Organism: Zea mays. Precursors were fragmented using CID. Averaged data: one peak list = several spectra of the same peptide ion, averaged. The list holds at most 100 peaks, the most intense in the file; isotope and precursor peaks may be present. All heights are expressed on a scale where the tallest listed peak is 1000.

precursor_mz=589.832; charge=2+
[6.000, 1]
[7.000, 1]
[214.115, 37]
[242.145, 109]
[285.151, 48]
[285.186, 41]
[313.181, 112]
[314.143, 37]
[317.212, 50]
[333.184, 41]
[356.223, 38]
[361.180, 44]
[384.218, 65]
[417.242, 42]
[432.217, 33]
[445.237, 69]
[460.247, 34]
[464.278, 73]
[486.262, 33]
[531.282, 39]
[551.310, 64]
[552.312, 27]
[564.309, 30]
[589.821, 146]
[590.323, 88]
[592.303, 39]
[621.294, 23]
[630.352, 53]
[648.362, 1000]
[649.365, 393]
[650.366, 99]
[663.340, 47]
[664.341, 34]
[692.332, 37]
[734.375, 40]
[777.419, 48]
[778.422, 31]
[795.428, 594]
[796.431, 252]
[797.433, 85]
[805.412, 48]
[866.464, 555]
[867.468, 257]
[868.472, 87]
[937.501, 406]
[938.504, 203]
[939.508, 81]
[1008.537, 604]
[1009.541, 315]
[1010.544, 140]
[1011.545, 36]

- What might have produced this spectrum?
  AVAAAFPSFLGK - 0.99

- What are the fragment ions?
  {"648.362": "y_6", "1008.537": "y_10", "795.428": "y_7", "866.464": "y_8", "937.501": "y_9", "649.365": "y_6 M+1", "1009.541": "y_10 M+1", "867.468": "y_8 M+1", "796.431": "y_7 M+1", "938.504": "y_9 M+1", "589.821": "prec(2+)", "1010.544": "y_10 M+2", "313.181": "b_4", "242.145": "b_3", "650.366": "y_6 M+2", "590.323": "prec(2+) M+1", "868.472": "y_8 M+2", "797.433": "y_7 M+2", "939.508": "y_9 M+2", "464.278": "y_4", "445.237": "int(PSFL)", "384.218": "b_5", "551.310": "y_5", "630.352": "y_6-H2O", "317.212": "y_3", "777.419": "y_7-H2O", "361.180": "int(AAAF)", "285.186": "a_4", "531.282": "b_6", "356.223": "a_5", "214.115": "int(AAA)", "1011.545": "y_10 M+3", "460.247": "y_9-H2O(2+)", "778.422": "y_7-H2O M+1", "552.312": "y_5 M+1"}